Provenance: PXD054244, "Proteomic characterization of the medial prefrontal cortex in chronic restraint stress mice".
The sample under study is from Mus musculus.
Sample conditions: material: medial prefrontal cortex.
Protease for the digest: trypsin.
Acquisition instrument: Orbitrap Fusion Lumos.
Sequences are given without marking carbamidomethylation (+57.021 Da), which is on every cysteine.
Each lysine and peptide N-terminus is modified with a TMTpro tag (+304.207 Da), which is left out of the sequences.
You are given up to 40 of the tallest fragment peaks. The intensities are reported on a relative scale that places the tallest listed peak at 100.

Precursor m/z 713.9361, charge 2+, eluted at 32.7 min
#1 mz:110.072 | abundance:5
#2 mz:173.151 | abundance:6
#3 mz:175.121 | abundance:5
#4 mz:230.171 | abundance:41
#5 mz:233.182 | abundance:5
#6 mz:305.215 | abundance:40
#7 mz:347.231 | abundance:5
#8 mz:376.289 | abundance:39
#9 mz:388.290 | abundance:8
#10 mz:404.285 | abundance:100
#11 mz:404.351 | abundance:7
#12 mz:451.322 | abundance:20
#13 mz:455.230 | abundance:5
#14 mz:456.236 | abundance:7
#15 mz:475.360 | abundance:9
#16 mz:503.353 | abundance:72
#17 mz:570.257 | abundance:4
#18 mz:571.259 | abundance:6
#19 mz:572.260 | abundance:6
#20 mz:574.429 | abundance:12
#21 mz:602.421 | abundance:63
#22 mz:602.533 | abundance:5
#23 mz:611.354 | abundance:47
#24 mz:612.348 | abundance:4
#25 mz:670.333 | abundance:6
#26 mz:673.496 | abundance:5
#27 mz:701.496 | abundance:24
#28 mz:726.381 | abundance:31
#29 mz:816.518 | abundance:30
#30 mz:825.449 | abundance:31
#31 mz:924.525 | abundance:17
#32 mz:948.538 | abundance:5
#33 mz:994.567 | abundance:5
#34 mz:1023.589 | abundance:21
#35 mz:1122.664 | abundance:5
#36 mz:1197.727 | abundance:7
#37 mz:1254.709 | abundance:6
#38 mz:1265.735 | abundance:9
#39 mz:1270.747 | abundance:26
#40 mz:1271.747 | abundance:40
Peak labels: 451.322 = y(1) +K, 611.354 = y(2) +C, 726.381 = y(3) +D, 825.449 = y(4) +V, 924.525 = y(5) +V, 1023.589 = y(6) +V, 404.285 = b(1) +V, 503.353 = b(2) +V, 602.421 = b(3) +V, 701.496 = b(4) +V, 816.518 = b(5) +D, 376.289 = a(1), 475.360 = a(2), 574.429 = a(3), 673.496 = a(4), 305.215 = whole tag
Likeliest peptide: VVVVDCK
Estimated probability: 0.99
Chemical formula: C51[13C]14H113N11[15N]4O17S
Precursor mass error: +4.6 ppm
Backbone bonds with an ion: 6 of 6
Protein's organism: Mus musculus
Measured neutral mass: 1425.858 Da
Order taken from the database: none